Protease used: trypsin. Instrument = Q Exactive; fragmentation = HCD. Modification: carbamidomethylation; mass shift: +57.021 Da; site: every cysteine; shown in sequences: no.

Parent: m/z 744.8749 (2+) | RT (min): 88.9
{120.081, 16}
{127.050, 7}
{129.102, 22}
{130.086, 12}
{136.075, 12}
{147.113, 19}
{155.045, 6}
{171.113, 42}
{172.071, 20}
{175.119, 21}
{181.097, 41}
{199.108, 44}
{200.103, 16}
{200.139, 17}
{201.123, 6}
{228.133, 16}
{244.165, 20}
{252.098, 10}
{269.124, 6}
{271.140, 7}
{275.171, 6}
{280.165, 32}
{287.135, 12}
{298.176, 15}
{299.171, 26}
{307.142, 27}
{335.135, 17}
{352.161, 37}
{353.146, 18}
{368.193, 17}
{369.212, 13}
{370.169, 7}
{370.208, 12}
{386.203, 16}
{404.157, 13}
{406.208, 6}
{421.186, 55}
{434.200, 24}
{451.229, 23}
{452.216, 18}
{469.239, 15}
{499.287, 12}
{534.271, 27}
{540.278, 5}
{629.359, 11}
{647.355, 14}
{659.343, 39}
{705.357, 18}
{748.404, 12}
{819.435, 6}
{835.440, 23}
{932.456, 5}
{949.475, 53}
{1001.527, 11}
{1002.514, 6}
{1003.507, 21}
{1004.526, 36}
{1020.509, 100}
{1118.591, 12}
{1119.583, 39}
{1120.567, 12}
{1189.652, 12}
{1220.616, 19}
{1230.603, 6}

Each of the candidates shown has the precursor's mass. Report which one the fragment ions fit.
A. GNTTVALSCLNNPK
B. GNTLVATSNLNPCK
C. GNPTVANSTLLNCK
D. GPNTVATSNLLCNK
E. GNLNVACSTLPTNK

The answer is C. Matches among the b and y ions: 4 for A, 5 for B, 17 for C, 12 for D and 3 for E.

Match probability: 99%
Marked peaks:
y9+	1020.509
y3+	421.186
y8+	949.475
internal PT	199.108
internal VA	171.113
internal PT-H2O	181.097
y12++	659.343
y10+	1119.583
b4-H2O+	352.161
internal PTV-H2O	280.165
y4+	534.271
y2+	307.142
b5-H2O+	451.229
y7+	835.440
y1-H2O+	129.102
b2+	172.071
y1+	147.113
y11+	1220.616
b5-NH3+	452.216
b4-NH3+	353.146
internal LN-CO	200.139
internal LN	228.133
internal TVAN	386.203
internal PTV	298.176
b5+	469.239
y5+	647.355
y3-NH3+	404.157
internal PTVA	369.212
y6+	748.404
y1-NH3+	130.086
b3-NH3+	252.098
b4+	370.169
b2-NH3+	155.045
b3+	269.124
y9-H2O+	1002.514
internal TV	201.123
y8-NH3+	932.456
b6+	540.278